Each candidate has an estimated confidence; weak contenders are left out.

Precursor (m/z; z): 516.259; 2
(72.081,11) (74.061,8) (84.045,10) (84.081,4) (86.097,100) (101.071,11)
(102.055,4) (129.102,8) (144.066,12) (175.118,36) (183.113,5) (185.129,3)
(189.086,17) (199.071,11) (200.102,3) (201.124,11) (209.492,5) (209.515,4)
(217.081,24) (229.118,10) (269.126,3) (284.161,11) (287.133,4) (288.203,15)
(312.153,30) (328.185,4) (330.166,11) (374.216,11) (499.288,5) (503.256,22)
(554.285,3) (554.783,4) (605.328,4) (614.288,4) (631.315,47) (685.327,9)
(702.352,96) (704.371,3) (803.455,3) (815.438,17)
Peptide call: DTIAQEAQR
Assignment confidence: confident
Modified residues: none
Calculated monoisotopic mass: 1030.5043 Da
Explained intensity: 79%
Neutral mass: 1030.503 Da
Annotated peaks: 74.061: immonium T, 84.045: immonium E-H2O, 86.097: immonium L/I, 101.071: immonium Q, 102.055: immonium E, 175.118: y1, 185.129: int IA, 189.086: a2, 199.071: b2-H2O, 200.102: int AQ, 217.081: b2, 312.153: b3-H2O, 330.166: b3, 374.216: y3, 503.256: y4, 614.288: y5-NH3, 631.315: y5, 685.327: y6-NH3, 702.352: y6, 815.438: y7

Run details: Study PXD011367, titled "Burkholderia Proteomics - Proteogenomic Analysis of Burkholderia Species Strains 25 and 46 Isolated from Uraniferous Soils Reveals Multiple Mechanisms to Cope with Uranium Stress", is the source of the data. Species sampled: Burkholderia sp. H5.7(2011). Conditions of this sample: strain: SRS-46; genome: SAMN08567954; material: cells; treatment: untreated (no uranium); dose: 0 µM uranium; time: 1 day; medium: 4 M medium with 0.04% yeast extract. Peptides were generated by digestion with trypsin. Recorded on Q Exactive.